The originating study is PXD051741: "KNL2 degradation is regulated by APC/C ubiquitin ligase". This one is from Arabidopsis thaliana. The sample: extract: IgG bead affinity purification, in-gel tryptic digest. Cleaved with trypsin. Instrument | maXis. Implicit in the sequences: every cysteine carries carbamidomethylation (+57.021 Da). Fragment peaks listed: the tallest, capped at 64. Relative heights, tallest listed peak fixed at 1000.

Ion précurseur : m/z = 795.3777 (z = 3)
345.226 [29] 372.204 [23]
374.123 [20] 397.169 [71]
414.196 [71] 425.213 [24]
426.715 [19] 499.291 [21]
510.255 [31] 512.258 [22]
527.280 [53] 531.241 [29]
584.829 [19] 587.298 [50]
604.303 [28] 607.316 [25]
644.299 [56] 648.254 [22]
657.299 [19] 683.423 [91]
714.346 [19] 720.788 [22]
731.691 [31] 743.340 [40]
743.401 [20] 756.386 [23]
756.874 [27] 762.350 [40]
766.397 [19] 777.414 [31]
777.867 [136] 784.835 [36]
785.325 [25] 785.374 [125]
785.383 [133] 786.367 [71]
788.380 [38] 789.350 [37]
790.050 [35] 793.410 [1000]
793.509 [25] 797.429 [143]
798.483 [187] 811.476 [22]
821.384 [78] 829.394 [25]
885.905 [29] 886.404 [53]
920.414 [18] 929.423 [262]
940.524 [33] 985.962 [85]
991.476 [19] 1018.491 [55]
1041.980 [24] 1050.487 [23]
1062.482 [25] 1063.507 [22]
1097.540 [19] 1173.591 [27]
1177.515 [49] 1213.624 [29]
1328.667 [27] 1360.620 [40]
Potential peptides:
1. LGNELSESPSFSDGLHSSEHVR [fairly high]
Formula: C100H154N30O38 | Calculated mass: 2383.1040 Da | Explained intensity: 25% | Bonds covered: 7 of 21 | Neutral mass: 2383.111 Da | Order taken from the database: L1-N3, P9-H16, S17-R22
Peak labels:
345.226 [29][?] 372.204 [23][?]
374.123 [20][?] 397.169 [71][b4-NH3]
414.196 [71][b4] 425.213 [24][LHSS internal]
426.715 [19][?] 499.291 [21][a5]
510.255 [31][b5-NH3] 512.258 [22][?]
527.280 [53][b5] 531.241 [29][?]
584.829 [19][?] 587.298 [50][?]
604.303 [28][?] 607.316 [25][?]
644.299 [56][?] 648.254 [22][?]
657.299 [19][?] 683.423 [91][?]
714.346 [19][y6] 720.788 [22][?]
731.691 [31][?] 743.340 [40][?]
743.401 [20][?] 756.386 [23][?]
756.874 [27][?] 762.350 [40][?]
766.397 [19][?] 777.414 [31][?]
777.867 [136][y14(2+)] 784.835 [36][?]
785.325 [25][?] 785.374 [125][?]
785.383 [133][?] 786.367 [71][?]
788.380 [38][?] 789.350 [37][?]
790.050 [35][?] 793.410 [1000][?]
793.509 [25][?] 797.429 [143][?]
798.483 [187][?] 811.476 [22][?]
821.384 [78][y15(2+)] 829.394 [25][?]
885.905 [29][y16(2+)] 886.404 [53][y16(2+)+i]
920.414 [18][y17-H2O(2+)] 929.423 [262][y17(2+)]
940.524 [33][?] 985.962 [85][y18(2+)]
991.476 [19][?] 1018.491 [55][?]
1041.980 [24][y19-NH3(2+)] 1050.487 [23][y19(2+)]
1062.482 [25][?] 1063.507 [22][?]
1097.540 [19][?] 1173.591 [27][?]
1177.515 [49][?] 1213.624 [29][?]
1328.667 [27][?] 1360.620 [40][?]